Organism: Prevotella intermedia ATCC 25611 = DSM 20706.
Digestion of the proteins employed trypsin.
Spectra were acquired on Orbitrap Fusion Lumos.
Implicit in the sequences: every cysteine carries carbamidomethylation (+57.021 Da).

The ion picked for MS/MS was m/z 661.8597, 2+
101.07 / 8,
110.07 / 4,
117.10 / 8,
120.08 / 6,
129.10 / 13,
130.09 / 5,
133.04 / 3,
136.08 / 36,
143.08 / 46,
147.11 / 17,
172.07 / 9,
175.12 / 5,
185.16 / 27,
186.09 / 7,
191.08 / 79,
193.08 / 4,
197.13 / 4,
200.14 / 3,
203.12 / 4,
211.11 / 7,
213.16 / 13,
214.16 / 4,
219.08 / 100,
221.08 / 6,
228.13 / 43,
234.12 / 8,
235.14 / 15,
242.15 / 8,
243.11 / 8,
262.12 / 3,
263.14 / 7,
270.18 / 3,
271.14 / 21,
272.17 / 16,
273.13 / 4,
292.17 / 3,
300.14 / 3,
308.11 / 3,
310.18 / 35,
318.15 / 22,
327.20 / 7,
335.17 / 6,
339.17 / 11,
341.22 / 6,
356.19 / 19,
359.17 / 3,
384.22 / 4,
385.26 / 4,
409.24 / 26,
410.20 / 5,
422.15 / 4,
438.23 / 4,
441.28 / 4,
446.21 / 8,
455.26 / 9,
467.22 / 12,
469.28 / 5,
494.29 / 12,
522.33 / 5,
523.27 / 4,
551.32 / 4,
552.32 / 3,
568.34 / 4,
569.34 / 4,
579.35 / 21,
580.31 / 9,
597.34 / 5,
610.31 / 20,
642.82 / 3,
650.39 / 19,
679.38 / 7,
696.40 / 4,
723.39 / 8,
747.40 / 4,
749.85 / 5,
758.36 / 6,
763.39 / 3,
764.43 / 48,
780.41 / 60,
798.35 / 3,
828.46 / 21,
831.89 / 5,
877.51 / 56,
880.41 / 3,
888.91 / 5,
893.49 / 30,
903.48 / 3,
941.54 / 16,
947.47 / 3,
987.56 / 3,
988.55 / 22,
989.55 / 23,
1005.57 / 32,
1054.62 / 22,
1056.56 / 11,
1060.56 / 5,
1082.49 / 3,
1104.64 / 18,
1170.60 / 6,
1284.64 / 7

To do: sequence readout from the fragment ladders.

Precursor (2+) at m/z 661.8597: neutral mass 1321.705 Da.

y series, reading in from the C-terminus, initial value water plus a proton (19.018):
y1 147.11: +128.09 = K
y2 310.18: +163.07 = Y
y3 409.24: +99.06 = V
y4 522.33: +113.09 = L/I
y5 579.35: +57.02 = G
y6 650.39: +71.04 = A
y7 764.43: +114.04 = N
y8 877.51: +113.08 = L/I
y9 1005.57: +128.06 = Q
y10 1104.64: +99.07 = V
Gap from the last y ion to MH+: 218.07 = maybe A + M(+15.99), or M + S; order not shown

Here is the b series, read from the N-terminus and starting from a proton (1.007):
b2 219.08: +218.07 = maybe A + M(+15.99), or M + S; order not shown
b3 318.15: +99.07 = V
b4 446.21: +128.06 = Q

What the steps support is [218.07]VQLNAGLVYK; they leave the rest open. Mass does not tell L from I, so L stands for either.

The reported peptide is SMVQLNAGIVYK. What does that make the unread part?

Gap 218.07 -> SM (218.073)
Total: 1321.706 Da calculated, 1321.705 Da from the precursor.

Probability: 0.99
What each peak is: b2 (219.08), a2 (191.08), y8 (877.51), y7 (764.43), int(VQ) (228.13), imm(Y) (136.08), y2 (310.18), y9 (1005.57), int(IV-CO) (185.16), y3 (409.24), y9-NH3 isotope (989.55), y9-NH3 (988.55), b3 (318.15), y5 (579.35), y6 (650.39), int(QLN) (356.19), y10 (1104.64), y1 (147.11), int(VY-CO) (235.14), int(IV) (213.16), y1-H2O (129.10), int(VQLN) (455.26), b4 (446.21), int(NAG) (243.11), int(QL) (242.15), imm(Q) (101.07), int(NA) (186.09), int(VY) (263.14), int(VQL) (341.22), y4 (522.33), y1-NH3 (130.09), int(QL-CO) (214.16), y7-NH3 (747.40), int(GIV) (270.18), b3-H2O (300.14), int(MVQ) (359.17), y2-H2O (292.17), int(VQ-CO) (200.14)